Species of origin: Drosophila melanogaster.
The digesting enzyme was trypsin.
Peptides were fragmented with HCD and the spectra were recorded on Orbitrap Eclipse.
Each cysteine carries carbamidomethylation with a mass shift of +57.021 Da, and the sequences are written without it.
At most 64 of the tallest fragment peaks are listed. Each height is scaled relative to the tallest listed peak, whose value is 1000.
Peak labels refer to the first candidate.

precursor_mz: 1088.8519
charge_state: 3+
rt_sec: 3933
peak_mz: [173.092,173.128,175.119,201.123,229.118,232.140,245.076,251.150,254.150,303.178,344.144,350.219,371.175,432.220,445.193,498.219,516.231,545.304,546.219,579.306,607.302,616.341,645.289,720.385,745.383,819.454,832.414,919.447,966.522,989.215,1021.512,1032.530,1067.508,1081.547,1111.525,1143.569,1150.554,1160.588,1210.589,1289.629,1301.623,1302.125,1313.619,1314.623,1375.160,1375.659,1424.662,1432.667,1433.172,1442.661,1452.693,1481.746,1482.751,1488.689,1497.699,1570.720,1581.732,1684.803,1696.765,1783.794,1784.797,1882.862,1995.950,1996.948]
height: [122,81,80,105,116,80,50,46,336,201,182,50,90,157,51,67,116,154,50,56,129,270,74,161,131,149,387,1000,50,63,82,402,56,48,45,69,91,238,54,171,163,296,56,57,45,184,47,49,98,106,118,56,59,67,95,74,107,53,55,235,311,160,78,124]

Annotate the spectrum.
b2 at 173.092; TV-28 internal at 173.128; y1 at 175.119; TV internal at 201.123; VE internal at 229.118; y2 at 232.140; ED internal at 245.076; HL internal at 251.150; b3-18 at 254.150; y3 at 303.178; VED internal at 344.144; VHL internal at 350.219; PLC internal at 371.175; y4 at 432.220; TVED internal at 445.193; b5-18 at 498.219; b5 at 516.231; y5 at 545.304; PLCVH internal at 607.302; y6 at 616.341; b6-18 at 645.289; PLCVHL internal at 720.385; y7 at 745.383; y8 at 832.414; y9 at 919.447; y10 at 1032.530; y11-17 at 1143.569; y11 at 1160.588; y12 at 1289.629; y23^2+ at 1301.623; y23^2+ iso1 at 1302.125; y24^2+ at 1375.160; y25^2+ at 1432.667; y25^2+ iso1 at 1433.172; y13 at 1452.693; b13 at 1481.746; b13 iso1 at 1482.751; y26-17^2+ at 1488.689; y14 at 1581.732; y15 at 1696.765; y16 at 1783.794; y16 iso1 at 1784.797; y17 at 1882.862; y18 at 1995.950; y18 iso1 at 1996.948

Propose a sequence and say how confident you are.
ATVEDFPLCVHLVSDEYEQLSSEALEAGR, 0.99

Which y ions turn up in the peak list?
y1, y2, y3, y4, y5, y6, y7, y8, y9, y10, y11, y12, y13, y14, y15, y16, y17, y18, y23, y24 and y25.

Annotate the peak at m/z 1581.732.
m/z 1581.732 corresponds to y14, i.e. the last 14 residues (EYEQLSSEALEAGR), charge 1+.

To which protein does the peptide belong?
Large ribosomal subunit protein uL16 (RpL10, O61231), residues 41 to 69.

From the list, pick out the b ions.
b2, b5 and b13.